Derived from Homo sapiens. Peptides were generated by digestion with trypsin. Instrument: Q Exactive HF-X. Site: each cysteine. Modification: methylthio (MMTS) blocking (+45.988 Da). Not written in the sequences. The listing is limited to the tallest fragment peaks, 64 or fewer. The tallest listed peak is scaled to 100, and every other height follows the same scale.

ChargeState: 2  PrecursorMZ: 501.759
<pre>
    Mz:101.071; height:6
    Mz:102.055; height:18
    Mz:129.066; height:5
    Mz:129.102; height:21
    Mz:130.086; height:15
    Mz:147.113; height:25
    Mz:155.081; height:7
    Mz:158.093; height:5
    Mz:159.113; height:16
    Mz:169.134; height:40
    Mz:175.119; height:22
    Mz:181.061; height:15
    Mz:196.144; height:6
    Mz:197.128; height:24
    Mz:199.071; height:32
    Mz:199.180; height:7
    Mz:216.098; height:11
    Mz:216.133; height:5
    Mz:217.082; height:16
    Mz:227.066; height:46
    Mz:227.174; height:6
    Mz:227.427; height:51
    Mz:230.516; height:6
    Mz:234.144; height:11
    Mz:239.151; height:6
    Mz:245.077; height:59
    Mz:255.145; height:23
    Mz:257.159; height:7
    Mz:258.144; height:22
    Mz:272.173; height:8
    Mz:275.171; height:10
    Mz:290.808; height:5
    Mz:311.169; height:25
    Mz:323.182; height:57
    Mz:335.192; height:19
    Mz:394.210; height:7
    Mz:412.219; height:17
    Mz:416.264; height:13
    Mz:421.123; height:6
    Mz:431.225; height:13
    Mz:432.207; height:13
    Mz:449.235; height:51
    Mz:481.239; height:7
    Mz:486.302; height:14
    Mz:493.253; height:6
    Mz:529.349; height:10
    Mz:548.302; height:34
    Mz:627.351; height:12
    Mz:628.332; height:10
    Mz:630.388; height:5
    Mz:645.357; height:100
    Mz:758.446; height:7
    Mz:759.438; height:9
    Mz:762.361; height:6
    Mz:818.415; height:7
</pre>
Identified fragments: {"y(1) +K": 147.113, "y(2) +S": 234.144, "y(3) +T": 335.192, "y(4) +N": 449.235, "y(5) +V": 548.302, "y(6) +P": 645.357, "y(6)++": 323.182, "y(7) +L": 758.446, "b(2) +ED": 245.077, "y(1)-H2O": 129.102, "y(1)-NH3": 130.086, "y(2)-H2O": 216.133, "y(4)-H2O": 431.225, "y(4)-NH3": 432.207, "y(6)-H2O": 627.351, "y(6)-NH3": 628.332, "b(2)-H2O": 227.066, "a(1)": 102.055, "a(2)": 217.082, "int. PV-CO": 169.134, "int. PV": 197.128, "int. NT": 216.098, "int. PVN": 311.169, "int. PVNT": 412.219}
Ranking:
1) EDLPVNTSK (prob. 0.99)
Share of listed intensity explained: 65%; Bonds covered: 7 of 8; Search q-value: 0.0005; Source protein: Protein LYRIC (MTDH, Q86UE4); Position in protein: 471-479; Species: Homo sapiens